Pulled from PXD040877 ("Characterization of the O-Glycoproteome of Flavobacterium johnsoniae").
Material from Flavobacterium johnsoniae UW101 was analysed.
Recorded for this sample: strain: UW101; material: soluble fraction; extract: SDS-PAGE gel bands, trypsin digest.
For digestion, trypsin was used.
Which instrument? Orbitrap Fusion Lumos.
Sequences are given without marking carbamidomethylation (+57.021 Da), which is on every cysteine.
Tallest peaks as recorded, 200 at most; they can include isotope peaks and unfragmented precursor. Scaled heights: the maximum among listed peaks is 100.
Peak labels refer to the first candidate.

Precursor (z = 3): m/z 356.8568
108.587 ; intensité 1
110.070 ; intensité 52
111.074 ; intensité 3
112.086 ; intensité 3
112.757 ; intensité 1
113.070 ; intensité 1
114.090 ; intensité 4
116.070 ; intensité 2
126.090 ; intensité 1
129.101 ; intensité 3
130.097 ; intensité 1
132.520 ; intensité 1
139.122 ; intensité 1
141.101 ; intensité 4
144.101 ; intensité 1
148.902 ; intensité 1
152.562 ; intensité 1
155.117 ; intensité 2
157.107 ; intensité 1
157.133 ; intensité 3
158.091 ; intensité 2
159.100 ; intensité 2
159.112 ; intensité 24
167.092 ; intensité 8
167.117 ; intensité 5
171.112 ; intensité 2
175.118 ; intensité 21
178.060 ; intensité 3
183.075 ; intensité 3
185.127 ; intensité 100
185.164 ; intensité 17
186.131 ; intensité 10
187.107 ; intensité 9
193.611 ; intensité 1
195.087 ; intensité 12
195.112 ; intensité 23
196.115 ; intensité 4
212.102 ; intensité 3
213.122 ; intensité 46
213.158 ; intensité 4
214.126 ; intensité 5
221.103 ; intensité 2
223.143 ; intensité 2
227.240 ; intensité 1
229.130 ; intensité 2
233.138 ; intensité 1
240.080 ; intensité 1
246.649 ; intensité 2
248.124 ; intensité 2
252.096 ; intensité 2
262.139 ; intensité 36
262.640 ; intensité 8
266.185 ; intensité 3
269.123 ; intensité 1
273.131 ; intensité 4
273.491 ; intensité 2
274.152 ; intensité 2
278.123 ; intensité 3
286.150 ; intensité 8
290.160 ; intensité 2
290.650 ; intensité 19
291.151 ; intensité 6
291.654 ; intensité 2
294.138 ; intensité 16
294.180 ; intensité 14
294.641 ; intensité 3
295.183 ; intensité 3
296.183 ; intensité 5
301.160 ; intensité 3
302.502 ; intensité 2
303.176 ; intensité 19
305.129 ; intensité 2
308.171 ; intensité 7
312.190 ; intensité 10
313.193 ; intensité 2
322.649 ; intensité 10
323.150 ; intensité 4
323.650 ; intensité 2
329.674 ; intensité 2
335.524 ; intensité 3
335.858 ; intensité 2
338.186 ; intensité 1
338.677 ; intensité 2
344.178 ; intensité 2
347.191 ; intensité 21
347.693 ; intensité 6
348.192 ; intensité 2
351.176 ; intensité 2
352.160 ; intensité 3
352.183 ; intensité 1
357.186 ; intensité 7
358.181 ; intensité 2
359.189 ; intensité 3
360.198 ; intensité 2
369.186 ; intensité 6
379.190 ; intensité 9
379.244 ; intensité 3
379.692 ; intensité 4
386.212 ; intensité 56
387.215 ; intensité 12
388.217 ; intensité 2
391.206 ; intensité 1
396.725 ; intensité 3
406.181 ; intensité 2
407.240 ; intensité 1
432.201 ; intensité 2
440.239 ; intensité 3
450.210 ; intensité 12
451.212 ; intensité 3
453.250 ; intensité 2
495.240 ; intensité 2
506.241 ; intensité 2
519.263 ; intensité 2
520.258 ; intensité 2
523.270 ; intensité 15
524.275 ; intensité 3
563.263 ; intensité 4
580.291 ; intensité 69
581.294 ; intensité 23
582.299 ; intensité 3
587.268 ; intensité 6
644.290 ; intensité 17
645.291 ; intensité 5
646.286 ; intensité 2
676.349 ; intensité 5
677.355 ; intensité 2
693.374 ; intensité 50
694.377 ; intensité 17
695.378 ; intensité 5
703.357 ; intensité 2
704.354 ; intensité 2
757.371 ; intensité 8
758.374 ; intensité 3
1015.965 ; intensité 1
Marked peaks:
175.118	y1
303.176	y2
450.210	y3
587.268	y4
294.138	y4(2+)
644.290	y5
322.649	y5(2+)
757.371	y6
379.190	y6(2+)
126.090	b1
213.122	b2
312.190	b3
157.107	y1-18
158.091	y1-17
286.150	y2-17
386.212	y3-64
432.201	y3-18
523.270	y4-64
262.139	y4-64(2+)
580.291	y5-64
290.650	y5-64(2+)
693.374	y6-64
347.191	y6-64(2+)
195.112	b2-18
294.180	b3-18
185.127	a2
335.524	prec-64(3+)
159.112	internal-SV-28
167.092	internal-GH-28
171.112	internal-LG
185.164	internal-VL-28
187.107	internal-SV
195.087	internal-GH
213.158	internal-VL
308.171	internal-LGH
407.240	internal-VLGH
110.070	imm H
112.086	imm R-17
111.074	imm H isotope
186.131	a2 isotope
196.115	b2-18 isotope
214.126	b2 isotope
262.640	y4-64(2+) isotope
291.151	y5-64(2+) isotope
291.654	y5-64(2+) 2nd isotope
294.641	y4(2+) isotope
295.183	b3-18 isotope
313.193	b3 isotope
323.150	y5(2+) isotope
323.650	y5(2+) 2nd isotope
335.858	prec-64(3+) isotope
347.693	y6-64(2+) isotope
348.192	y6-64(2+) 2nd isotope
379.692	y6(2+) isotope
387.215	y3-64 isotope
388.217	y3-64 2nd isotope
451.212	y3 isotope
524.275	y4-64 isotope
581.294	y5-64 isotope
582.299	y5-64 2nd isotope
645.291	y5 isotope
694.377	y6-64 isotope
695.378	y6-64 2nd isotope
758.374	y6 isotope
Hits: {"(+26.02)-VSVLGHM(+15.99)QR": "85%", "another sequence or form": "15%"}
Mods: an acetaldehyde adduct on the N-terminus and oxidation on M7
Theoretical neutral mass: 1067.5546 Da
Precursor error: -5.6 ppm
Intensity explained: 84%
Taxon: Flavobacterium johnsoniae
Neutral mass: 1067.549 Da